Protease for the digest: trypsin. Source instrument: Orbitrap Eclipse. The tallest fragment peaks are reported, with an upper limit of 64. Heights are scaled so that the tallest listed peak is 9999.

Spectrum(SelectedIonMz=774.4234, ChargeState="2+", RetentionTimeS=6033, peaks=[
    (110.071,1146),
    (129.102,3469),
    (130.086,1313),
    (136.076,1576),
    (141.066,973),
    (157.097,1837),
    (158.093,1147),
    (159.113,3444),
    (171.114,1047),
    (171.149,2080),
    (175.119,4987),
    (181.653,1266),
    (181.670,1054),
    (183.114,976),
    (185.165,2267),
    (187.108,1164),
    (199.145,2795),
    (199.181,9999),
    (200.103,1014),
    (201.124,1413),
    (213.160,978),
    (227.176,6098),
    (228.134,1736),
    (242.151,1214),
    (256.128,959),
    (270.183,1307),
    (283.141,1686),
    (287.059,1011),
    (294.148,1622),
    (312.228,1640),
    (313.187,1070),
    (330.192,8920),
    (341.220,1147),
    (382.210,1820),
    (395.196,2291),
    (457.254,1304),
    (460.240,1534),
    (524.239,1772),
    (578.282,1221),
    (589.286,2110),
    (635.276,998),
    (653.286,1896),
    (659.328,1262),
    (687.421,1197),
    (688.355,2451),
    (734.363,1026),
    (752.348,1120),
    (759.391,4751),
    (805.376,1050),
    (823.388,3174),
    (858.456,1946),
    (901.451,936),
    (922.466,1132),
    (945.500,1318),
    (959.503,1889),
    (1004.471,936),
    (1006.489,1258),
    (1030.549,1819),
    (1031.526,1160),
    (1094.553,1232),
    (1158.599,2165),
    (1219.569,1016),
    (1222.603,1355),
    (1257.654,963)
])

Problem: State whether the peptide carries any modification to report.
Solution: Yes, this peptide has oxidation on M14.

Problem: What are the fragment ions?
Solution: 129.102 y1-H2O; 130.086 y1-NH3; 199.181 a2; 200.103 internal-GAA; 227.176 b2; 228.134 internal-VGA; 270.183 internal-LVG; 294.148 y2; 341.220 internal-LVGA; 395.196 y3; 460.240 y4-CH4SO; 524.239 y4; 589.286 y5-CH4SO; 635.276 y5-H2O; 653.286 y5; 688.355 y6-CH4SO; 752.348 y6; 759.391 y7-CH4SO; 805.376 y7-H2O; 823.388 y7; 858.456 y8-CH4SO; 922.466 y8; 959.503 y9-CH4SO; 1006.489 y9-NH3; 1030.549 y10-CH4SO; 1094.553 y10; 1158.599 y12-CH4SO; 1222.603 y12

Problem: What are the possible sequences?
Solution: LLVGAATVAVEETM[Oxidation]K
Estimated probability: 99%

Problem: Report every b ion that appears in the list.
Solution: b2.

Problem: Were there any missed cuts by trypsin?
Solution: No, none.